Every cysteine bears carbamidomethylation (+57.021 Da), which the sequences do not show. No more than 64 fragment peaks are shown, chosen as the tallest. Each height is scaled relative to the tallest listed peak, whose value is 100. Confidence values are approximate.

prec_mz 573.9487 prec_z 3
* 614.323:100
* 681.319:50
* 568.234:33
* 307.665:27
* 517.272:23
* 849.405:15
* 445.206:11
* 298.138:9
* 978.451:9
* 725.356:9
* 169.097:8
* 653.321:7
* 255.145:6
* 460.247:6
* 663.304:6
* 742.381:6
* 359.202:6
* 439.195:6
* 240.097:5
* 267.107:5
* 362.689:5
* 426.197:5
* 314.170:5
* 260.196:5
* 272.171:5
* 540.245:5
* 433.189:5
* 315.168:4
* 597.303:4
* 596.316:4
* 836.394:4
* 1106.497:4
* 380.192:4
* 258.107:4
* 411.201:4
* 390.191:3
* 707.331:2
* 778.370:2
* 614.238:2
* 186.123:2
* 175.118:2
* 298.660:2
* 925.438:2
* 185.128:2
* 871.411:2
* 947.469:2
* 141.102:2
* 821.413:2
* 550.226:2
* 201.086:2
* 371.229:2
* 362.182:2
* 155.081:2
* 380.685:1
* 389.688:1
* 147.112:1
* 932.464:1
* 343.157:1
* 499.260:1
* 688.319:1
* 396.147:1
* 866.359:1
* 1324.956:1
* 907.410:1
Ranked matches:
1. ATEHEIPAEQPGTSPR (0.99)
PTMs: none | Calculated mass: 1718.8224 Da | Explained intensity: 86% | Backbone bonds with an ion: 12 of 15 | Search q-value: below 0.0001 | Protein match: Putative sulfatase (Bd2884, Q6MJ97) | Neutral mass: 1718.824 Da
Identified fragments:
m/z 614.323: y6
m/z 681.319: b6
m/z 568.234: b5
m/z 307.665: y6(2+)
m/z 517.272: y5
m/z 849.405: b8
m/z 298.138: internal PAE
m/z 978.451: b9
m/z 725.356: y7-NH3
m/z 169.097: internal PA
m/z 653.321: a6
m/z 255.145: y2-NH3
m/z 460.247: y4
m/z 663.304: b6-H2O
m/z 742.381: y7
m/z 359.202: y3
m/z 439.195: b4
m/z 240.097: internal EQ-H2O
m/z 267.107: internal EH
m/z 362.689: y7-H2O(2+)
m/z 426.197: internal PAEQ
m/z 272.171: y2
m/z 597.303: y6-NH3
m/z 596.316: y6-H2O
m/z 1106.497: b10
m/z 380.192: internal HEI
m/z 258.107: internal EQ
m/z 778.370: b7
m/z 175.118: y1
m/z 298.660: y6-H2O(2+)
m/z 925.438: y9-NH3
m/z 141.102: internal PA-CO
m/z 821.413: a8
m/z 550.226: b5-H2O
m/z 201.086: internal AE
m/z 362.182: internal HEI-H2O
m/z 155.081: b2-H2O
m/z 380.685: b7-H2O(2+)
m/z 389.688: b7(2+)
m/z 343.157: internal PGTS
m/z 499.260: y5-H2O
m/z 396.147: internal EHE

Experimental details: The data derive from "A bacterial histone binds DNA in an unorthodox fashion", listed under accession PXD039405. Sample conditions: organism: Bdellovibrio bacteriovorus; material: cells; extract: whole cell extract; method: Q Exactive, HCD, 120 min gradient. Digested with trypsin. The experiment used HCD for fragmentation.